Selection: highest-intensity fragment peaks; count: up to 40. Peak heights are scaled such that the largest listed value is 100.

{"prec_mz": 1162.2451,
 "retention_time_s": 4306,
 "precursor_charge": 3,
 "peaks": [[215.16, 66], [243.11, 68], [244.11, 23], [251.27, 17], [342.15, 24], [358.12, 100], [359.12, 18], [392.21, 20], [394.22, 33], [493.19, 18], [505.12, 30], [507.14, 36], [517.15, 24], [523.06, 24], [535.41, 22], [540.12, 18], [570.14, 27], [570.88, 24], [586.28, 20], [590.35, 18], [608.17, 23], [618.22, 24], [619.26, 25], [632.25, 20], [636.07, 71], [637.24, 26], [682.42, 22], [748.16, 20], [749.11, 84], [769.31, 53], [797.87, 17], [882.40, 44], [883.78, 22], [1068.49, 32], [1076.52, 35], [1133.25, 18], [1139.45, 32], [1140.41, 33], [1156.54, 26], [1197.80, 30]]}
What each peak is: 215.16 (a2), 243.11 (b2), 358.12 (b3), 359.12 (b3 isotope), 493.19 (a4), 517.15 (y4), 570.14 (y15^3 or y10^2), 608.17 (y16^3 or a5), 618.22 (b5-H2O), 632.25 (y5), 636.07 (b5), 637.24 (b5 isotope), 749.11 (b6), 769.31 (y6), 797.87 (y14^2), 882.40 (y7), 1068.49 (y9), 1076.52 (y19^2), 1133.25 (y20^2), 1139.45 (y10), 1156.54 (p-H2O^3), 1197.80 (y21^2)
Shortlist:
- IEDYDLLNDENSIENIVDQIASVIHDNQKK, probability 0.99
PTMs: none
Formula: C149H238N40O56
Monoisotopic mass: 3483.7005 Da
Precursor mass error: +3.7 ppm
Intensity explained: 67%
Cleavages seen: 14 of 29
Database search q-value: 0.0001
Species: Bacillus subtilis
Measured neutral mass: 3483.713 Da
Stretches of unproven order: I1-E2, Y4-D5, L7-D9, S12-I16, V17-I20, S22-V23, N27-K30

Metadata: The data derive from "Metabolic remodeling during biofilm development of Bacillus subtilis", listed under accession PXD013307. The analysed material came from Bacillus subtilis subsp. subtilis NCIB 3610 = ATCC 6051 = DSM 10. Experimental condition: strain: NCIB 3610; material: pellicle biofilm cells; time: 28 h. Proteins were subjected to digestion with trypsin. Note that fragmentation was by HCD. Low-resolution MS/MS; allow 0.5 m/z on fragment masses.